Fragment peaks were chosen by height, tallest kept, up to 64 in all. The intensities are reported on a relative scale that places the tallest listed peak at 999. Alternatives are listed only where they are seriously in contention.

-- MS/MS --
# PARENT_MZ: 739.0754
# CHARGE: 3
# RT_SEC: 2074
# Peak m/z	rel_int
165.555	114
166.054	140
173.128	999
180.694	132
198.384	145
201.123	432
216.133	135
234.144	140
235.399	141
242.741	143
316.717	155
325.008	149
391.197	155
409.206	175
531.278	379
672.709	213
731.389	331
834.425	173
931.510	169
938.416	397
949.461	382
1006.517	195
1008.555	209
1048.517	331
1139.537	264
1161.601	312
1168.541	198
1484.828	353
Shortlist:
  TVSDSKIPILLVDNDKGSVSK (confidence 90%)
Mods: none; Precursor error: -2.9 ppm; Explained intensity: 53%; Cleavages seen: 7 of 20; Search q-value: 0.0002; Precursor neutral mass: 2214.204 Da; Stretches of unproven order: T1-V2, S3-I7, P8-L10, N14-V19, S20-K21
What each peak is:
y2 234.144
y8 834.425
y9 949.461
y10 1048.517
y11 1161.601
y14 1484.828
b2 201.123
b7 731.389
y2-H2O 216.133
y8-NH3++ 409.206
a2 173.128

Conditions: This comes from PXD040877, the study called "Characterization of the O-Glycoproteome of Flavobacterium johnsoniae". Sample source (organism): Flavobacterium johnsoniae UW101. Conditions of this sample: strain: UW101; extract: SDS-PAGE gel bands, trypsin digest. The proteins had been digested by trypsin. Acquisition instrument: Orbitrap Fusion Lumos.